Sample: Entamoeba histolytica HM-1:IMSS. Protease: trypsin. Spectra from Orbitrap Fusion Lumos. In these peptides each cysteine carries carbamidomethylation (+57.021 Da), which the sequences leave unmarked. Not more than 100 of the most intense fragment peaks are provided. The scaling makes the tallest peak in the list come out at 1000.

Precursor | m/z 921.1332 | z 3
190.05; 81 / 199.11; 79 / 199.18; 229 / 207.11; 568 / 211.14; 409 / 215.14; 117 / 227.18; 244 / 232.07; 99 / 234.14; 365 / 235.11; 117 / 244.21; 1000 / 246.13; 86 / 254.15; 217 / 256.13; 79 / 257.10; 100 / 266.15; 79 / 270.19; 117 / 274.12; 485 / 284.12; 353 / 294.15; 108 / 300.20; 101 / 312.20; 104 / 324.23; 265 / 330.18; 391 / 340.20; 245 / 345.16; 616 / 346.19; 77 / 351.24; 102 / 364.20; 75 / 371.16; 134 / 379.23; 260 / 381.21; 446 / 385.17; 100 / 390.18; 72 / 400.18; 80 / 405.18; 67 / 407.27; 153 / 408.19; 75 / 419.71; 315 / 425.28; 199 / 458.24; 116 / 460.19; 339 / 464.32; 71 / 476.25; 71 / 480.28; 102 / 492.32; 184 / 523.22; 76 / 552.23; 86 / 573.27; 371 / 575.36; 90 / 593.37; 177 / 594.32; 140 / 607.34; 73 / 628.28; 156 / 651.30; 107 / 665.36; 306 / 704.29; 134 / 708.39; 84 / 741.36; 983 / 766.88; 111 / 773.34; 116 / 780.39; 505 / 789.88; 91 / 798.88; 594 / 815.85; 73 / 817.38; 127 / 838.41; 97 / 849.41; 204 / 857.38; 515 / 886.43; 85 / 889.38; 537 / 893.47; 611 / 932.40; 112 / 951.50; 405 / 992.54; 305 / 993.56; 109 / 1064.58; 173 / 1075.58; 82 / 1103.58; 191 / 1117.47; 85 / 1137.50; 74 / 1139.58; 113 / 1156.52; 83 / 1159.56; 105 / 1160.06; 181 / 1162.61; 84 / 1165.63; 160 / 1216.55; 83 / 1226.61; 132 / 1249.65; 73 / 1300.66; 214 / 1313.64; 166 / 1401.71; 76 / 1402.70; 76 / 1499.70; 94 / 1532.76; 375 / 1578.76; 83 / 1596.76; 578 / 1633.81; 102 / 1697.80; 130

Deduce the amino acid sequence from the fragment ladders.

The precursor, m/z 921.1332 with charge state 3+, has neutral mass 2760.378 Da.

Stepping through the y ions from the C-terminus, beginning from water plus a proton (19.018):
y2 234.14: +215.12 = tentatively K + S, order unknown
y3 381.21: +147.07 = F
y4 480.28: +99.07 = V
y5 594.32: +114.04 = N
y6 665.36: +71.04 = A
y7 780.39: +115.03 = D
y8 893.47: +113.08 = L/I
y9 992.54: +99.07 = V
y10 1139.58: +147.04 = M(+15.99)
y11 1226.61: +87.03 = S
y12 1313.64: +87.03 = S
y(n) 1499.70: +186.06 = tentatively W, or A + D, or E + G, order unknown
y(n) 1596.76: +97.06 = P
y(n) 1697.80: +101.04 = T
Spacing between the final y ion and MH+: 1063.59 = a gap, left open

b fragments, read from the N-terminus, starting with one proton (1.007):
b2 274.12: +273.11 = tentatively C(+57.02) + L/I, or S + W, order unknown
b3 345.16: +71.04 = A
b4 458.24: +113.08 = L/I
b5 573.27: +115.03 = D
b7 741.36: +168.09 = tentatively A + P, order unknown
b8 838.41: +97.05 = P
b9 951.50: +113.09 = L/I
b10 1064.58: +113.08 = L/I
b11 1165.63: +101.05 = T

Combined: <273.11>ALD<168.09>PLLTP<186.06>SSM[Oxidation]VLDANVF<215.12>. These steps give only the mass of each gap. Mass does not tell L from I, so L stands for either.

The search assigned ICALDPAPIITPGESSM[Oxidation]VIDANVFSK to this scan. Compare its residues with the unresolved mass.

- IC[Carbamidomethyl]: calculated 273.115, observed 273.11
- PA: calculated 168.090, observed 168.09
- GE: calculated 186.064, observed 186.06
- SK: calculated 215.127, observed 215.12
Peptide mass: 2760.371 Da (calculated).

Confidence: almost certain, 99%
Ion assignments:
234.14  y2
381.21  y3
480.28  y4
594.32  y5
665.36  y6
780.39  y7
893.47  y8
992.54  y9
1139.58  y10
1226.61  y11
1313.64  y12
1499.70  y14
1596.76  y15
798.88  y15²⁺
1697.80  y16
849.41  y16²⁺
274.12  b2
345.16  b3
458.24  b4
573.27  b5
741.36  b7
838.41  b8
951.50  b9
1064.58  b10
1165.63  b11
1075.58  y10-CH4SO
1162.61  y11-CH4SO
1532.76  y15-CH4SO
1578.76  y15-H2O
766.88  y15-CH4SO²⁺
789.88  y15-H2O²⁺
1633.81  y16-CH4SO
246.13  a2
199.11  int(TP)
199.18  int(II-CO)
207.11  int(FS-CO)
211.14  int(PI)
215.14  int(IT)
227.18  int(II)
232.07  int(CA)
235.11  int(FS)
256.13  int(TPG)
266.15  int(PAP)
284.12  int(DPA)
324.23  int(PII)
371.16  int(PGES)
379.23  int(PAPI)
385.17  int(TPGE)
400.18  int(DANV)
425.28  int(PIIT)
460.19  int(CALD)
492.32  int(PAPII)
593.37  int(PAPIIT)